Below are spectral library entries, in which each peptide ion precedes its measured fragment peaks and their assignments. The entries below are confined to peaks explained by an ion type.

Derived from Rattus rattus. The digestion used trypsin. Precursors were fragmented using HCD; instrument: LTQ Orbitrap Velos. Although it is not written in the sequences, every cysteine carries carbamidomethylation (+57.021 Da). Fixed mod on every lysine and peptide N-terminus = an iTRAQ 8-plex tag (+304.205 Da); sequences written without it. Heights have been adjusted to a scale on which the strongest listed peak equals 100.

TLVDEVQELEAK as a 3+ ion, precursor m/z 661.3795
• Masse 101.07 Int. 14 "imm. Q"
• Masse 102.06 Int. 24 "imm. E"
• Masse 215.10 Int. 7 "int. VD"
• Masse 215.14 Int. 14 "int. EL-28"
• Masse 228.13 Int. 9 "int. VQ"
• Masse 230.11 Int. 7 "int. QE-28"
• Masse 240.10 Int. 12 "int. QE-18"
• Masse 243.13 Int. 10 "int. EL"
• Masse 245.08 Int. 24 "int. DE"
• Masse 258.11 Int. 21 "int. QE"
• Masse 305.21 Int. 10 "cleaved tag"
• Masse 406.26 Int. 33 "b1"
• Masse 451.32 Int. 43 "y1"
• Masse 491.35 Int. 11 "a2"
• Masse 501.33 Int. 17 "b2-18"
• Masse 519.34 Int. 59 "b2"
• Masse 522.35 Int. 43 "y2"
• Masse 590.41 Int. 10 "a3"
• Masse 618.41 Int. 45 "b3"
• Masse 633.38 Int. 9 "y3-18"
• Masse 651.39 Int. 22 "y3"
• Masse 733.44 Int. 85 "b4"
• Masse 764.48 Int. 10 "y4"
• Masse 834.48 Int. 15 "a5"
• Masse 862.48 Int. 100 "b5"
• Masse 961.55 Int. 22 "b6"
Chance of being right: 0.99

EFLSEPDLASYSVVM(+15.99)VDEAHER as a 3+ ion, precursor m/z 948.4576
• Masse 102.05 Int. 12 "imm. E"
• Masse 110.07 Int. 15 "imm. H"
• Masse 136.08 Int. 100 "imm. Y"
• Masse 175.12 Int. 30 "y1"
• Masse 185.09 Int. 11 "int. PD-28"
• Masse 213.09 Int. 90 "int. PD"
• Masse 223.11 Int. 21 "int. SY-28"
• Masse 251.10 Int. 10 "int. SY"
• Masse 267.11 Int. 8 "int. HE"
• Masse 304.16 Int. 11 "y2"
• Masse 326.17 Int. 25 "int. PDL"
• Masse 397.21 Int. 9 "int. PDLA"
• Masse 424.19 Int. 12 "y3-17"
• Masse 434.25 Int. 86 "b1"
• Masse 441.22 Int. 15 "y3"
• Masse 512.26 Int. 29 "y4"
• Masse 553.33 Int. 16 "a2"
• Masse 581.32 Int. 67 "b2"
• Masse 641.30 Int. 56 "y5"
• Masse 666.41 Int. 13 "a3"
• Masse 694.40 Int. 54 "b3"
• Masse 756.33 Int. 24 "y6"
• Masse 763.43 Int. 29 "b4-18"
• Masse 781.44 Int. 26 "b4"
• Masse 855.40 Int. 25 "y7"
• Masse 882.49 Int. 12 "a5"
• Masse 892.47 Int. 25 "b5-18"
• Masse 910.48 Int. 75 "b5"
• Masse 938.43 Int. 30 "y8-64"
• Masse 1037.50 Int. 30 "y9-64"
• Masse 1122.56 Int. 51 "b7"
• Masse 1136.57 Int. 9 "y10-64"
• Masse 1223.60 Int. 10 "y11-64"
Chance of being right: 0.99

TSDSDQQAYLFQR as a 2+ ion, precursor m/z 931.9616
• Masse 136.08 Int. 34 "imm. Y"
• Masse 158.09 Int. 15 "y1-17"
• Masse 175.12 Int. 80 "y1"
• Masse 276.14 Int. 19 "int. FQ"
• Masse 286.15 Int. 29 "y2-17"
• Masse 303.18 Int. 24 "y2"
• Masse 406.26 Int. 38 "b1"
• Masse 433.22 Int. 23 "y3-17"
• Masse 450.25 Int. 38 "y3"
• Masse 493.29 Int. 15 "b2"
• Masse 563.33 Int. 36 "y4"
• Masse 608.32 Int. 71 "b3"
• Masse 726.40 Int. 32 "y5"
• Masse 797.43 Int. 39 "y6"
• Masse 810.38 Int. 54 "b5"
• Masse 923.46 Int. 14 "prec-17^2+"
• Masse 925.49 Int. 21 "y7"
• Masse 938.44 Int. 21 "b6"
• Masse 1036.53 Int. 25 "y8-17"
• Masse 1053.55 Int. 100 "y8"
• Masse 1066.50 Int. 20 "b7"
• Masse 1137.53 Int. 23 "b8"
• Masse 1255.61 Int. 50 "y10"
• Masse 1457.67 Int. 16 "y12"
Chance of being right: 0.99

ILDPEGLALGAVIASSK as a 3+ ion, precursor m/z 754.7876
• Masse 143.12 Int. 6 "int. GL-28"
• Masse 157.13 Int. 8 "int. LA-28"
• Masse 171.11 Int. 11 "int. GL"
• Masse 185.13 Int. 9 "int. LA"
• Masse 227.10 Int. 7 "int. PE"
• Masse 242.15 Int. 16 "int. GLA"
• Masse 284.12 Int. 16 "int. PEG"
• Masse 305.21 Int. 9 "cleaved tag"
• Masse 418.29 Int. 32 "b1"
• Masse 451.32 Int. 21 "y1"
• Masse 531.38 Int. 20 "b2"
• Masse 538.35 Int. 16 "y2"
• Masse 625.38 Int. 26 "y3"
• Masse 646.40 Int. 100 "b3"
• Masse 696.42 Int. 21 "y4"
• Masse 809.50 Int. 11 "y5"
• Masse 872.50 Int. 10 "b5"
• Masse 929.52 Int. 99 "b6"
• Masse 1042.61 Int. 22 "b7"
• Masse 1113.64 Int. 25 "b8"
Chance of being right: 0.99